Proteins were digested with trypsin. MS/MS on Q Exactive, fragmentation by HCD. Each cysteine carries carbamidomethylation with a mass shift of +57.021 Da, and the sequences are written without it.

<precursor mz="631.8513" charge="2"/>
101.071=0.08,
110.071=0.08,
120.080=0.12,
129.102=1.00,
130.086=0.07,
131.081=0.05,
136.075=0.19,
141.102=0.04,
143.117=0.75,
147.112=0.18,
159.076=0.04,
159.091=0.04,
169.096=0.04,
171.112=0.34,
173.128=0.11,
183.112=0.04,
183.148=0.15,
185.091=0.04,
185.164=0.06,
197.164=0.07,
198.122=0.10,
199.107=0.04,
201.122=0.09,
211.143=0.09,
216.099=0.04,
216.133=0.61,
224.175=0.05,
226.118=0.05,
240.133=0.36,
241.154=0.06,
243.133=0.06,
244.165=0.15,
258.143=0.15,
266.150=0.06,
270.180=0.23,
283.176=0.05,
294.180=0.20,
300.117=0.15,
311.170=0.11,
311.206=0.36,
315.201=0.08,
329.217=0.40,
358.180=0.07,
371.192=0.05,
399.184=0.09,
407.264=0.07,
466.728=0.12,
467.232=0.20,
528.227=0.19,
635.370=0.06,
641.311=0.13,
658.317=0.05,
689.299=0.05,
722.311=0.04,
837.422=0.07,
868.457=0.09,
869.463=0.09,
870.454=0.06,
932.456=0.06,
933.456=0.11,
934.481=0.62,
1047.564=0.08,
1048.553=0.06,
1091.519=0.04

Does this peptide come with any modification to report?
Negative.

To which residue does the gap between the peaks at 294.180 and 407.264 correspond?
Difference 113.084, in line with leucine or isoleucine (L/I) (residue mass 113.084).

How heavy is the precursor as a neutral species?
(m/z − 1.00728) × 2 = 1261.688 Da.

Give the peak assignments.
ion	m/z
imm(F)	120.080
y1-H2O	129.102
y1-NH3	130.086
y1	147.112
b2-H2O	198.122
b2-NH3	199.107
b2	216.133
y2	294.180
internal PSD	300.117
b3-H2O	311.206
b3	329.217
internal PSDV	399.184
y3	407.264
internal PSDVE	528.227
y5	635.370
internal PSDVEI	641.311
y7	837.422
y8	934.481
y9	1047.564

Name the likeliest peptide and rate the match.
1) SKLPSDVEIFK | near certain

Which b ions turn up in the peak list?
b2 and b3.